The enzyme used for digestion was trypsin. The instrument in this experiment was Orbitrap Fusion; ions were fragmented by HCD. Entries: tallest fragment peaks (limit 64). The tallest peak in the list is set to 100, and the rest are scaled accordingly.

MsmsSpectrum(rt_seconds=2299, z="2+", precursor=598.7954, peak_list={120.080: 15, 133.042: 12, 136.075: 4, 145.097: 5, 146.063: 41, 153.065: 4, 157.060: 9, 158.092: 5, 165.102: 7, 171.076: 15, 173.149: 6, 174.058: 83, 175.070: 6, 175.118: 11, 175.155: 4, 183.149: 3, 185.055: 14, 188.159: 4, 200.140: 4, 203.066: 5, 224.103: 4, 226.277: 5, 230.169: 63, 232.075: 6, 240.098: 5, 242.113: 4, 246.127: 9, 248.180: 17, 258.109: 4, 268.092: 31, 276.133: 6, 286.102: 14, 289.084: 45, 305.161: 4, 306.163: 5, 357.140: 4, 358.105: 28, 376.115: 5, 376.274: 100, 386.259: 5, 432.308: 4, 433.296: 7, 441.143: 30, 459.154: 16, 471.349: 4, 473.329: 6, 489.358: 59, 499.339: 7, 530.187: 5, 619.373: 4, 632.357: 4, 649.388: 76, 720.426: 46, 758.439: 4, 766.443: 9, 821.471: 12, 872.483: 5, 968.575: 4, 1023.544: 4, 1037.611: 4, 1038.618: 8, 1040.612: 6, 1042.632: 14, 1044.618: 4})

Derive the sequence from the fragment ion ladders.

For precursor m/z 598.7954 and charge 2+: neutral mass 1195.576 Da.

From a start of water plus a proton (19.018), the y ions read from the C-terminal end:
y1 376.274: +357.256 = K(+229.16)
y2 489.358: +113.084 = L/I
y3 649.388: +160.030 = C(+57.02)
y4 720.426: +71.038 = A
y5 821.471: +101.045 = T
Interval from the last y ion to the full peptide (MH+): 375.11 = residues not identified by this step

b ions in order from the N-terminus, measured from a proton (1.007):
b1 174.058: +173.051 = M with the terminal +42.01
b2 289.084: +115.026 = D
b3 376.115: +87.031 = S

We match the spectrum to (ac)-MDSTAC(cam)LK(tmt), calculated mass 1195.578 Da. Note that the steps do not separate L from I.

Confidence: confident
Peak assignments:
mz,ion
376.274,y1
174.058,b1
649.388,y3
230.169,tag ion
489.358,y2
720.426,y4
289.084,b2
146.063,a1
358.105,b3-H2O
459.154,b4-H2O
185.055,int. DS-H2O
821.471,y5
133.042,immonium C(cam)
175.070,int. DS-CO
232.075,int. AC(cam)
376.115,b3
530.187,b5-H2O
203.066,int. DS
632.357,y3-NH3
471.349,y2-H2O